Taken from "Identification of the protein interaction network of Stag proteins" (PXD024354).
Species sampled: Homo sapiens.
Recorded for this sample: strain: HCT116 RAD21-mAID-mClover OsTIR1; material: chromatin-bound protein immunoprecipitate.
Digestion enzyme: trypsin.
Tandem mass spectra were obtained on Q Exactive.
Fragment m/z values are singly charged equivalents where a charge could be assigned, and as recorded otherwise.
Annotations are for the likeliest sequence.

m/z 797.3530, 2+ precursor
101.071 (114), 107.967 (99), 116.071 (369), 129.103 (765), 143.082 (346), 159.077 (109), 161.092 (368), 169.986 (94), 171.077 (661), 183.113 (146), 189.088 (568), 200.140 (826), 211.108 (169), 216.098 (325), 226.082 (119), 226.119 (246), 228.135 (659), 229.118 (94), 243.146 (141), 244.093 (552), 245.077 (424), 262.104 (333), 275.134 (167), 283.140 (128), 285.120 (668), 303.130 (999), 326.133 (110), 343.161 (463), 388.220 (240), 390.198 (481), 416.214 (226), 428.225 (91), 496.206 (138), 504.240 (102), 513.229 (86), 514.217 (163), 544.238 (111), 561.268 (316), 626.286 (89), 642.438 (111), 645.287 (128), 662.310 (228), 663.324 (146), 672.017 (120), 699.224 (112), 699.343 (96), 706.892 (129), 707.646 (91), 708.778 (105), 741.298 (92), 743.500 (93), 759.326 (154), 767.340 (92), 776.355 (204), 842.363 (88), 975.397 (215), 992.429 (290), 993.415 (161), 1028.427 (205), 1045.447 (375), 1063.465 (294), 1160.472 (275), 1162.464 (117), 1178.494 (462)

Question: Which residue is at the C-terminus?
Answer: It is aspartate (D).

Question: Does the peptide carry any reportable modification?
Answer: No, none to report.

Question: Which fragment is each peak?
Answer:
| m/z | ion |
|---|---|
| 101.071 | immonium Q |
| 159.077 | internal AS |
| 161.092 | a2 |
| 171.077 | b2-H2O |
| 189.088 | b2 |
| 200.140 | internal NL-CO |
| 216.098 | internal TN |
| 228.135 | internal NL |
| 229.118 | internal LD |
| 243.146 | internal NK |
| 244.093 | y2-H2O |
| 245.077 | y2-NH3 |
| 262.104 | y2 |
| 275.134 | a3 |
| 285.120 | b3-H2O |
| 303.130 | b3 |
| 343.161 | internal NLD |
| 388.220 | a4 |
| 390.198 | y3 |
| 416.214 | b4 |
| 428.225 | internal GNKQ |
| 504.240 | y4 |
| 513.229 | b5-H2O |
| 514.217 | b5-NH3 |
| 544.238 | y5-NH3 |
| 561.268 | y5 |
| 645.287 | y6-NH3 |
| 662.310 | y6 |
| 759.326 | y7-NH3 |
| 776.355 | y7 |
| 975.397 | y9-NH3 |
| 992.429 | y9 |
| 1045.447 | y10-H2O |
| 1063.465 | y10 |
| 1160.472 | y11-H2O |
| 1178.494 | y11 |

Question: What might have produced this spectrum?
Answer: STNLDASENTGNKQD, firm

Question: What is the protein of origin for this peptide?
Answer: Protein ELYS (AHCTF1, Q8WYP5), residues 1908 to 1922.